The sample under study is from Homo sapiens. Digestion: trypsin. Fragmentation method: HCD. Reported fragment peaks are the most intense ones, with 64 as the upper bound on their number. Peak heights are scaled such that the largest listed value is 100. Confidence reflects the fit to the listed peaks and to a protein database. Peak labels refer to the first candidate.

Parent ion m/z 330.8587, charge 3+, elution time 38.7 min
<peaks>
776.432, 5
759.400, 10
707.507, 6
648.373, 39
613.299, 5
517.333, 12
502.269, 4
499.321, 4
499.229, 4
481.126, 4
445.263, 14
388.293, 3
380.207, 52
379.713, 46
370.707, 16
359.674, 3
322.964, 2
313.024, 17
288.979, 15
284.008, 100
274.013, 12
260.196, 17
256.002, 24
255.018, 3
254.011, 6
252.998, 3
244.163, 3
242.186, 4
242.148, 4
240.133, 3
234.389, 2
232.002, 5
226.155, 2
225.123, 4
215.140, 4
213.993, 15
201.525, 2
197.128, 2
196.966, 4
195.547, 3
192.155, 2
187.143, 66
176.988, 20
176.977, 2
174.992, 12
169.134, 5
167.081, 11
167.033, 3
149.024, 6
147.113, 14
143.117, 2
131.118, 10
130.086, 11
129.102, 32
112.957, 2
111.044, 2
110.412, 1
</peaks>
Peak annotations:
129.102	y1-H2O
130.086	y1-NH3
147.113	y1
187.143	a2
197.128	b2-H2O
215.140	b2
242.148	int LQ
242.186	y2-H2O
260.196	y2
379.713	y6-H2O^2+
380.207	y6-NH3^2+
388.293	y3
445.263	y7^2+
499.321	y4-H2O
502.269	int MEKI
517.333	y4
648.373	y5
759.400	y6-NH3
776.432	y6
Match: TLQMEKIK [99%]
Backbone bonds with an ion: 7 of 7
Protein match: Zinc finger C4H2 domain-containing protein (ZC4H2, Q9NQZ6)
Protein's organism: Homo sapiens
Observed mass: 989.554 Da
Residues the ladder does not order: none